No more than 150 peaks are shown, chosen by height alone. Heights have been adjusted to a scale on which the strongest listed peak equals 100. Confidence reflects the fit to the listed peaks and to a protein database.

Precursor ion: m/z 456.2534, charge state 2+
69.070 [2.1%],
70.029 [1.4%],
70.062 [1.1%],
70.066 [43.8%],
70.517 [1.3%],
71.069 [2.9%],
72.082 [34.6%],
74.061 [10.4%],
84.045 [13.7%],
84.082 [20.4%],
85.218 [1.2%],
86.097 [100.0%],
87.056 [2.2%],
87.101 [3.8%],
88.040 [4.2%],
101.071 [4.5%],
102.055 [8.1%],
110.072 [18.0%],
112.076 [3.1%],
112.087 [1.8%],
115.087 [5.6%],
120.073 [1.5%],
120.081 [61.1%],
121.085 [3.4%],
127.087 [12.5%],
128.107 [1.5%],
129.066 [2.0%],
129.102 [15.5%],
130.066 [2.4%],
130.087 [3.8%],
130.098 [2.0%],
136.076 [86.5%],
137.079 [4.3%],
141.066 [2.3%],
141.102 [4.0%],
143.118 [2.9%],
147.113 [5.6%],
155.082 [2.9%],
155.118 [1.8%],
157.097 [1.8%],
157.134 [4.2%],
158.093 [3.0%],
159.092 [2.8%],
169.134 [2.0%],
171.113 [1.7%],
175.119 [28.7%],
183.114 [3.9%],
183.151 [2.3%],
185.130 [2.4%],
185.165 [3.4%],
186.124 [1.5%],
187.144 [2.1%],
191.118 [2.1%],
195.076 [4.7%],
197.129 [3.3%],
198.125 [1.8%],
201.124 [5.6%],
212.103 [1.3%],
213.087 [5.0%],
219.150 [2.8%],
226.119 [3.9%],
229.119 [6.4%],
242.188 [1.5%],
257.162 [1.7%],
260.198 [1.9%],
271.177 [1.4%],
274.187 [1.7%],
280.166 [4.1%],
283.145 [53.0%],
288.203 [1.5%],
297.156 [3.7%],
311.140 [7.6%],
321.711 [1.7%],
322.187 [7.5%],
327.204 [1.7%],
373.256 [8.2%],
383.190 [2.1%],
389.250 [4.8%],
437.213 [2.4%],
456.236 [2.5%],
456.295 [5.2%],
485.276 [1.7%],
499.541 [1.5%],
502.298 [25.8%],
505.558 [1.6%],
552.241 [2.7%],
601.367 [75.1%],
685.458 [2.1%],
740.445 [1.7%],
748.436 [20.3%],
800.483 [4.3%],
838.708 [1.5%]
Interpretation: YFVEVVR
Match probability: 99%
Mods: none
Theoretical neutral mass: 910.4913 Da
Precursor mass error: +1.1 ppm
Share of listed intensity explained: 53%
Bond coverage: 6 of 6
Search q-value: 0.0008
Neutral mass: 910.492 Da
Fragment annotation: 175.119 -> y1, 274.187 -> y2, 373.256 -> y3, 502.298 -> y4, 601.367 -> y5, 748.436 -> y6, 311.140 -> b2, 158.093 -> y1-NH3, 257.162 -> y2-NH3, 485.276 -> y4-NH3, 283.145 -> a2, 201.124 -> VE-CO internal, 229.119 -> VE internal, 72.082 -> immonium V, 84.045 -> immonium E-H2O, 102.055 -> immonium E, 112.087 -> immonium R-NH3, 120.081 -> immonium F, 136.076 -> immonium Y, 121.085 -> immonium F isotope, 137.079 -> immonium Y isotope

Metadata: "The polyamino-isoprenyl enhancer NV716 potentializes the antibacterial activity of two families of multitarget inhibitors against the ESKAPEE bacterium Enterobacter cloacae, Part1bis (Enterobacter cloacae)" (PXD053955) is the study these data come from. The sample was obtained from Enterobacter cloacae. Sample conditions: strain: ATCC 23355; material: cell lysate; extract: streptavidin enrichment of click-labelled proteins. Enzyme used for proteolysis: trypsin. Tandem mass spectra were obtained on Q Exactive Plus. Note that fragments of known charge are reported as if singly charged.